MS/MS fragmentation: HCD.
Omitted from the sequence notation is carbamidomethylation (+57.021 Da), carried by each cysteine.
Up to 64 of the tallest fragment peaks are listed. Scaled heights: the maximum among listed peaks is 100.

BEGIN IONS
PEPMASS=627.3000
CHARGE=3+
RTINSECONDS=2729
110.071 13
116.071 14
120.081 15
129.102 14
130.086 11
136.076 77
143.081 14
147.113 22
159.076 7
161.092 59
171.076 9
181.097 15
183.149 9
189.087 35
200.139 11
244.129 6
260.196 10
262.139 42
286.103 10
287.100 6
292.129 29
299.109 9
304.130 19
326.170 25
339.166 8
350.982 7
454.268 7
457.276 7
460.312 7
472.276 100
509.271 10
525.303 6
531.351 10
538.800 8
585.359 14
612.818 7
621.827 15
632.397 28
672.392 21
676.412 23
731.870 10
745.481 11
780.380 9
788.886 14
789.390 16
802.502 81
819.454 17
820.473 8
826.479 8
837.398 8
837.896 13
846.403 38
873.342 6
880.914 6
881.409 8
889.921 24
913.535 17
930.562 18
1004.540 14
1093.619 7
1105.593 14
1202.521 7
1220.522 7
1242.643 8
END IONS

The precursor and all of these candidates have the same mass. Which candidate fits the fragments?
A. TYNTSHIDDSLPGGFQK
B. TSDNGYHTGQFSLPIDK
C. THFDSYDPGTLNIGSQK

Candidate B.

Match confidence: 0.99
Matched peaks:
m/z 110.071: immonium H
m/z 120.081: immonium F
m/z 129.102: y1-H2O
m/z 130.086: y1-NH3
m/z 136.076: immonium Y
m/z 147.113: y1
m/z 159.076: int TG
m/z 161.092: a2
m/z 171.076: b2-H2O
m/z 189.087: b2
m/z 244.129: y2-H2O
m/z 262.139: y2
m/z 286.103: b3-H2O
m/z 287.100: int DNG
m/z 326.170: int PID
m/z 454.268: y4-H2O
m/z 472.276: y4
m/z 585.359: y5
m/z 612.818: y11-H2O++
m/z 621.827: y11++
m/z 672.392: y6
m/z 731.870: y13++
m/z 780.380: y14-NH3++
m/z 788.886: y14++
m/z 789.390: y14++ M+1
m/z 819.454: y7
m/z 837.398: y15-H2O++
m/z 837.896: y15-NH3++
m/z 846.403: y15++
m/z 880.914: y16-H2O++
m/z 881.409: y16-NH3++
m/z 889.921: y16++
m/z 1004.540: y9
m/z 1105.593: y10
m/z 1242.643: y11